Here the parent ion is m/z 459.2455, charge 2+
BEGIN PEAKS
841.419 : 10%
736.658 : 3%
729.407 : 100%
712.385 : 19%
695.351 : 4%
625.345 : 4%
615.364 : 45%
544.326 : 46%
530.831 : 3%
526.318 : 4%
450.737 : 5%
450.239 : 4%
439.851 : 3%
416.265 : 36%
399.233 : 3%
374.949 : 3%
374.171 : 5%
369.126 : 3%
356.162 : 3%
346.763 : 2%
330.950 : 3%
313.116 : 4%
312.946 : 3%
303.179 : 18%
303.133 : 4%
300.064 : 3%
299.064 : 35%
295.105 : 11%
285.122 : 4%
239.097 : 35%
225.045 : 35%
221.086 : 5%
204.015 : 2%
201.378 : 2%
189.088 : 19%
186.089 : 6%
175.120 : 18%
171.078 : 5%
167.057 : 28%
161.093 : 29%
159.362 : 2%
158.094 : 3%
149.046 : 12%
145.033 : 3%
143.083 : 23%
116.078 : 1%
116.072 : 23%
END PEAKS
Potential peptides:
- STNAQLQR 99%
Mods: none; Formula: C36H64N14O14; Precursor mass error: +4.1 ppm; Protein match: Tektin-2 (TEKT2, Q9UIF3); Taxon: Homo sapiens; Observed mass: 916.476 Da; Order not fixed by the main ion series: S1-T2
Explained peaks:
729.407: y6
544.326: y4
615.364: y5
416.265: y3
161.093: a2
189.088: b2
712.385: y6-17
175.120: y1
303.179: y2
186.089: NA internal
171.078: b2-18
450.737: precursor-17(2+)
374.171: b4
303.133: b3
285.122: b3-18
526.318: y4-18
450.239: precursor-18(2+)
158.094: y1-17
356.162: b4-18

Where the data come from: This one is from Homo sapiens. Tandem mass spectra were obtained by HCD.